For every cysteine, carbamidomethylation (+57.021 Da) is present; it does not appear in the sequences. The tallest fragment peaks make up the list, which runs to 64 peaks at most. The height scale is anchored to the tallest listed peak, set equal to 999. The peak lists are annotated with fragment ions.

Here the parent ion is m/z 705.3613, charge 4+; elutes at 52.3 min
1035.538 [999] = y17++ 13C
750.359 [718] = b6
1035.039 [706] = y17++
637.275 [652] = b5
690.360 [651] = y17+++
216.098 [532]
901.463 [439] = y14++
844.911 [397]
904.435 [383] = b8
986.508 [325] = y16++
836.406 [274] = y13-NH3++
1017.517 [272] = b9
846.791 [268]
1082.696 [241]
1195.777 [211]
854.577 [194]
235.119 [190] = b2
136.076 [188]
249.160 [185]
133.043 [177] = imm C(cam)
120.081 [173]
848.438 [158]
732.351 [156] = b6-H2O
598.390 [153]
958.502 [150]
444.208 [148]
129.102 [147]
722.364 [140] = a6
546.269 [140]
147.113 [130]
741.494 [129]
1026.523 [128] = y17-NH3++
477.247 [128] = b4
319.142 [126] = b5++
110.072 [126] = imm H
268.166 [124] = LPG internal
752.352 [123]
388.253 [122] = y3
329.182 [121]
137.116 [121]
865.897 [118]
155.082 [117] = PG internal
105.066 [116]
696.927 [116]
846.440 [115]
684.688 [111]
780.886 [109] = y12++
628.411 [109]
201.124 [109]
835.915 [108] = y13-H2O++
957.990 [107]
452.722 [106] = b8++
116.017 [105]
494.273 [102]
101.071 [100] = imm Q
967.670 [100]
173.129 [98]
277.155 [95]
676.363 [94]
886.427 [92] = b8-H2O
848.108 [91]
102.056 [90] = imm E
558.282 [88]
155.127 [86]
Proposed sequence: HPLECLPGLIQDKEWN[Deamidated]EKELQKL
P(correct): 0.60
Next best: HPLECLPGLIQ[Deamidated]DKEWNEKELQKL (0.25); other (0.15)
Positional isomers that this scan does not fully resolve.
Source protein: Mis18-binding protein 1 (MIS18BP1, Q6P0N0)
Residues: 866-888
Species: Homo sapiens

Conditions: The sample was sourced from Homo sapiens. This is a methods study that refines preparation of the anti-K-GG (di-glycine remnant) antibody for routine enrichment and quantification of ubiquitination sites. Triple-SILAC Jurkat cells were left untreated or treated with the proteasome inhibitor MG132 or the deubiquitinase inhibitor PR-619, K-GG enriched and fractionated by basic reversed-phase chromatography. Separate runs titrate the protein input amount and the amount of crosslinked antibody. Conditions of this sample: strain: Jurkat; extract: K-GG peptide immunoprecipitation; method: SILAC triple labelling (light/medium/heavy), basic reversed-phase fractionation; fraction: basic reversed-phase fraction 4. Fragmented using HCD.